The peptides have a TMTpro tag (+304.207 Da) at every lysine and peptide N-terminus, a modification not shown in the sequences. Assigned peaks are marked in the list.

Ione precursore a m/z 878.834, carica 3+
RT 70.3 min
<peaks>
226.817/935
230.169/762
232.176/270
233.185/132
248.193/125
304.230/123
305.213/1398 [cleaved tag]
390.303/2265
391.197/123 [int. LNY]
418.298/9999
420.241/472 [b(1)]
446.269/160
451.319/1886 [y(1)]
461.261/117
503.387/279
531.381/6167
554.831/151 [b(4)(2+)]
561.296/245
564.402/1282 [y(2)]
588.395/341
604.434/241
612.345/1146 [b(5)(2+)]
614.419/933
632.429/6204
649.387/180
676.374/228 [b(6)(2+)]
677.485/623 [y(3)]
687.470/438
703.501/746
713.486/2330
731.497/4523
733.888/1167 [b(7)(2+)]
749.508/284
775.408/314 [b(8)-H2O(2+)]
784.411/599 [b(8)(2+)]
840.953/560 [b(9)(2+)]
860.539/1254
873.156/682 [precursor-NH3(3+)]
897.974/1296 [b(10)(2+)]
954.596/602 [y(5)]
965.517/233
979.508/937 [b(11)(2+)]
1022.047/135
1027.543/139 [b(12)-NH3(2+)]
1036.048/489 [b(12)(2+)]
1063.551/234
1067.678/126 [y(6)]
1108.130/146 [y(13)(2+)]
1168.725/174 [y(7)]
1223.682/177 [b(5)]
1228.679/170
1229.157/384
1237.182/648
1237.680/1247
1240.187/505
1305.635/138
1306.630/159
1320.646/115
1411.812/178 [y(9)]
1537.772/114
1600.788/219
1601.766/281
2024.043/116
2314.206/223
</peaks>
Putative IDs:
1) DQKQDQDTLNYLIK (prob. 0.99)
Mods: only the fixed ones; Elemental formula: C98[13C]21H195N23[15N]6O36; Share of listed intensity explained: 25%; Bond coverage: 11 of 13; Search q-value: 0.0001; Protein: Putative integral membrane protein containing HD domain (Bd2421, Q6MKH2); Position in protein: 199-212; Organism: Bdellovibrio bacteriovorus; Neutral mass: 2633.480 Da; Stretches of unproven order: Q2-Q4

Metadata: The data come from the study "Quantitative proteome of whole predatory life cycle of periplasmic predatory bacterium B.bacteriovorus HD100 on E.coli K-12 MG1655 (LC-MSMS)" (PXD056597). Organism of origin: Bdellovibrio bacteriovorus HD100. Sample conditions: strain: HD100 and K-12 MG1655; material: cell pellet; genotype: wild type; medium: Ca/HEPES buffer. The protease used was trypsin. Instrument | Orbitrap Fusion Lumos.